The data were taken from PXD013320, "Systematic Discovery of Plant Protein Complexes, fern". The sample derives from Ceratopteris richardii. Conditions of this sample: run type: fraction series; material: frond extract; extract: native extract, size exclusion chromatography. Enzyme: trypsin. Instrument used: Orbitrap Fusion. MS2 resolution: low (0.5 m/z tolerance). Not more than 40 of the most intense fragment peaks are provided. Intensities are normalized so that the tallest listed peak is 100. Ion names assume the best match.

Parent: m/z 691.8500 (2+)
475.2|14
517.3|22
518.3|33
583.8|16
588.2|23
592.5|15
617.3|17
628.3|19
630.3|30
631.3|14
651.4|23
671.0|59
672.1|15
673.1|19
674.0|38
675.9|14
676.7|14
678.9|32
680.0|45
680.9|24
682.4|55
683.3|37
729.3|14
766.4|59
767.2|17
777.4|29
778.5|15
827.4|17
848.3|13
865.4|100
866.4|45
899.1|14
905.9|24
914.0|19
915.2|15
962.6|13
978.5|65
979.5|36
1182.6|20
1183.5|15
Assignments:
651.4,y5
766.4,y6
865.4,y7
978.5,y8
1182.6,y10
518.3,b5
617.3,b6
767.2,y6 13C
866.4,y7 13C
979.5,y8 13C
1183.5,y10 13C
Best candidate: AEGFIVDYEIAR 90%
PTMs: none; Monoisotopic mass: 1381.6878 Da; Precursor error: -1.7 ppm; Bonds covered: 5 of 11; Order not fixed by the main ion series: A1-E2, G3-F4, Y8-R12